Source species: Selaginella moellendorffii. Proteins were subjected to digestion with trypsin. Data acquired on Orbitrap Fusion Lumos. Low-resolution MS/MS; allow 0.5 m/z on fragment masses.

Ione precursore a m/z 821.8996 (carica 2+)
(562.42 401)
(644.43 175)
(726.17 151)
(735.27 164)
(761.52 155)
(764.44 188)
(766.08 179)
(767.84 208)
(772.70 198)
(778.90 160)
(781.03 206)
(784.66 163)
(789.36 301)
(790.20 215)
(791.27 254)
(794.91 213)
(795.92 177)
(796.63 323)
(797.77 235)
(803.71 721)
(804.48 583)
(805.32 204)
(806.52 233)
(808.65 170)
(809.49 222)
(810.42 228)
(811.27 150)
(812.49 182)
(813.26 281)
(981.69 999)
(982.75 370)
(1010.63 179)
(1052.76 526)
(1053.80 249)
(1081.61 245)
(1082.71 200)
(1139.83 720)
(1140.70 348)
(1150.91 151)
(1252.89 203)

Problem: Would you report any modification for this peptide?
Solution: Negative.

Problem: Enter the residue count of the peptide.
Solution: It contains 16 residues.

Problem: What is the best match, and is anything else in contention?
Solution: SSSELSAGQYASLQSK
Confidence: high, 99%
Alternatives: -

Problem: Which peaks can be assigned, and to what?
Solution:
y5	562.42
y7 +YA	796.63
y9 +GQ	981.69
y10 +A	1052.76
y11 +S	1139.83
y12 +L	1252.89
y14++ +SE	735.27
b10	1010.63
b11 +A	1081.61
b7-H2O	644.43
parent-H2O++	813.26
y9 M+1	982.75
y10 M+1	1053.80
b11 M+1	1082.71
y11 M+1	1140.70

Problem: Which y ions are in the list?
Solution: y5, y7, y9, y10, y11, y12 and y14.

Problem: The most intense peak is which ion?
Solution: m/z 981.69 is y9: the last 9 residues (GQYASLQSK), charge 1+.

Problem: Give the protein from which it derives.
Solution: GB1/RHD3-type G domain-containing protein (SELMODRAFT_96594, D8RLP6), residues 563 to 578 (other genes whose proteins hold it: 1).

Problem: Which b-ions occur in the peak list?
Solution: b10 and b11.